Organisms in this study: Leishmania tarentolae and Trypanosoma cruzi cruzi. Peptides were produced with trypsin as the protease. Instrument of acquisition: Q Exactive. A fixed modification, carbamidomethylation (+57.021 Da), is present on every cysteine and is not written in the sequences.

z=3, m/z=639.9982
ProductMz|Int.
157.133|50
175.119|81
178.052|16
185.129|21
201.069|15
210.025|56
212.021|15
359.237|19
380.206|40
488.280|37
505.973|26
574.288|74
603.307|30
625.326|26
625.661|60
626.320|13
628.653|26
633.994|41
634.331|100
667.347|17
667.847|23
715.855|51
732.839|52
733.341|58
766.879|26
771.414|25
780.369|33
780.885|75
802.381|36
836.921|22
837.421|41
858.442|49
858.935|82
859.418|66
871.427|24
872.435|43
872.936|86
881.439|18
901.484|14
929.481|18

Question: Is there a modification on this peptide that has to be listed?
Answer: No, nothing to report.

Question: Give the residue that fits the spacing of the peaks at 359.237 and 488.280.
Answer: Observed 129.043, residue mass 129.043, matched to glutamate (E).

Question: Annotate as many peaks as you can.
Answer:
y1 +R: 175.119
y3 +LA: 359.237
y4 +E: 488.280
y5 +D: 603.307
y6++ +R: 380.206
y10++: 574.288
y13++ +GME: 732.839
b2 +AL: 185.129
b7: 771.414
b8 +S: 858.442
b9 +A: 929.481
b13++: 715.855
b14++ +E: 780.369
b15++ +L: 836.921
b16++ +A: 872.435
y7-NH3: 871.427
y14-NH3++: 802.381
a2: 157.133
a9: 901.484
prec-H2O+++: 633.994
y13++ isotope: 733.341
b15++ isotope: 837.421
b16++ isotope: 872.936

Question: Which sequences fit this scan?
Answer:
1. ALLRGMESATERDELAR: 99%

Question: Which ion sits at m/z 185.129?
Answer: Assignment for m/z 185.129: b2, i.e. the first 2 residues (AL), charge 1+.

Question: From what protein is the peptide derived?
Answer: Uncharacterized protein (C3747_136g108, A0A2V2W9E3, Trypanosoma cruzi), residues 150 to 166 (not unique: other genes encoding it, 2).

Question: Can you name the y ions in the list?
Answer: y1, y3, y4, y5, y6, y10 and y13.

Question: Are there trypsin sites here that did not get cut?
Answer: Total missed: 2 (after R4 and R12).